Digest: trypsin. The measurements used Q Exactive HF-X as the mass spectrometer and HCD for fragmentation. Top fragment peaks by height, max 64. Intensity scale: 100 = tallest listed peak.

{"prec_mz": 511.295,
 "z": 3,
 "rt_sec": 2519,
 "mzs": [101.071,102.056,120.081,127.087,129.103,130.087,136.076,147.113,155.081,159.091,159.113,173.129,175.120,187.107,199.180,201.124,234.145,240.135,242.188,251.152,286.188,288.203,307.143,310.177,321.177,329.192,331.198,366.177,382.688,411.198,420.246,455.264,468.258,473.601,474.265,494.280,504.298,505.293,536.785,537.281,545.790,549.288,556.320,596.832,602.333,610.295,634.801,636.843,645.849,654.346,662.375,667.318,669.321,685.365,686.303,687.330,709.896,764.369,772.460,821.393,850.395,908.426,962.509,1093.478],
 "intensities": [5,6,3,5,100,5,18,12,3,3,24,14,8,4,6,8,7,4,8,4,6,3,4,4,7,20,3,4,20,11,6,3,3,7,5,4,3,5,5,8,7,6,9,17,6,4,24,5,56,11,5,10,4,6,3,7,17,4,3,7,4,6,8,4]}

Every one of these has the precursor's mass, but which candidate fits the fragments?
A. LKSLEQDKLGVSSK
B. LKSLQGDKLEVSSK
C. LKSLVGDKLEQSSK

LKSLQGDKLEVSSK, candidate B.

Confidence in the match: 99%
Ion assignments: 129.103 y1-H2O, 645.849 y12^2, 709.896 y13^2, 147.113 y1, 962.509 y9, 537.281 y10-NH3^2, 242.188 b2, 473.601 y13^3, 545.790 y10^2, 321.177 y3, 234.145 y2, 549.288 y5, 102.056 imm(E), 602.333 y11^2, 420.246 y4, 536.785 y10-H2O^2, 505.293 precursor-H2O^3, 662.375 y6, 130.087 y1-NH3, 101.071 imm(Q), 636.843 y12-H2O^2, 772.460 y7-H2O